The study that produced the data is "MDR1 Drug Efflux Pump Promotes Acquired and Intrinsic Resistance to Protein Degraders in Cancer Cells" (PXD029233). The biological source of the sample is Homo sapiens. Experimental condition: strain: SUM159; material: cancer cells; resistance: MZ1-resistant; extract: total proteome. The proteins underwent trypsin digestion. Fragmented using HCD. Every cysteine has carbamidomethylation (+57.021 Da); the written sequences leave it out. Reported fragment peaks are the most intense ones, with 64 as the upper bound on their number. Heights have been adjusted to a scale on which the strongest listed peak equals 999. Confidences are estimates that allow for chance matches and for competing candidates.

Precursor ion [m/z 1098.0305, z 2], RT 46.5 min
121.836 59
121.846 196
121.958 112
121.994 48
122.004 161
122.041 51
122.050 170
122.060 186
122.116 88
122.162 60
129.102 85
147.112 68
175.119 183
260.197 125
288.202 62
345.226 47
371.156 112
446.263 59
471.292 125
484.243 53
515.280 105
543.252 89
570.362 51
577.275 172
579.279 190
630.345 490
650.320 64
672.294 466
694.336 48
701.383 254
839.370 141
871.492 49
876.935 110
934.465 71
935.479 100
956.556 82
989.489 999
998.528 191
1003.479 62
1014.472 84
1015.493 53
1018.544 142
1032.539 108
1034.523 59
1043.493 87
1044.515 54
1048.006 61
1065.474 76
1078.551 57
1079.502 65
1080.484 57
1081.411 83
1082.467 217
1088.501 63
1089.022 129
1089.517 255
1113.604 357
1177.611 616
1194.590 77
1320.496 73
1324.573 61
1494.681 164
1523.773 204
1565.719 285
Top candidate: RQEEEPPTDNQGIAPSGEIK (very likely)
Mods: none
Intensity explained: 35%
Bonds covered: 9 of 19
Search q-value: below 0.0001
Species: Homo sapiens
Observed mass: 2194.046 Da
Assignments: y1-18 (129.102), y1 (147.112), y2 (260.197), int. PSGE (371.156), y4 (446.263), int. PSGEI (484.243), y5-18 (515.280), b4 (543.252), y6 (630.345), b5 (672.294), y7 (701.383), y9 (871.492), b9 (1082.467), parent-18^2+ (1089.022), parent-17^2+ (1089.517), b11 (1324.573), b13 (1494.681), y15 (1523.773), b14 (1565.719)